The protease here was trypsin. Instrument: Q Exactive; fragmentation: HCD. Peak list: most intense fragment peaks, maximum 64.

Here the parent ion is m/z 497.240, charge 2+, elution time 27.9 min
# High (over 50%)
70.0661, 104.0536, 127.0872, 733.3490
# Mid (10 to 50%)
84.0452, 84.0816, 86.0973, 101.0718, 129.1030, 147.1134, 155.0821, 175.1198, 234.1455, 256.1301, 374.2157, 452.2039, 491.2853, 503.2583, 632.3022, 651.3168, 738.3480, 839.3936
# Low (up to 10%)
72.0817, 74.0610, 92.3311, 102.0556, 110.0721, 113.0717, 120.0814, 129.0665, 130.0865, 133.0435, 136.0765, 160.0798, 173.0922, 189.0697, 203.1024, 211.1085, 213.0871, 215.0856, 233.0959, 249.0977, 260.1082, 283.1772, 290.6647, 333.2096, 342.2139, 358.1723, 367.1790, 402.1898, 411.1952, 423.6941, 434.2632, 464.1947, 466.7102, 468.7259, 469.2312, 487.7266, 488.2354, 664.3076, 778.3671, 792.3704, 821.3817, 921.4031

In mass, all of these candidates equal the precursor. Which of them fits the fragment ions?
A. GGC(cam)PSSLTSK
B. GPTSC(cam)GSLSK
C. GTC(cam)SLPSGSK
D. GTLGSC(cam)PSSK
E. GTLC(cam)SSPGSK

GPTSC(cam)GSLSK, choice B. Ion types: b and y; matched: 3 for A, 10 for B, 3 for C, 3 for D and 3 for E.

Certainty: 99%
Ions assigned: y1 at 147.1134, y2 at 234.1455, y4 at 434.2632, y5 at 491.2853, y6 at 651.3168, y7 at 738.3480, y8 at 839.3936, y9++ at 468.7259, b2 at 155.0821, b3 at 256.1301, y1-H2O at 129.1030, y1-NH3 at 130.0865, y8-H2O at 821.3817, y8-H2O++ at 411.1952, a2 at 127.0872, precursor-H2O++ at 488.2354, P immonium at 70.0661, T immonium at 74.0610, K-NH3 immonium at 84.0816, L/I immonium at 86.0973, C(cam) immonium at 133.0435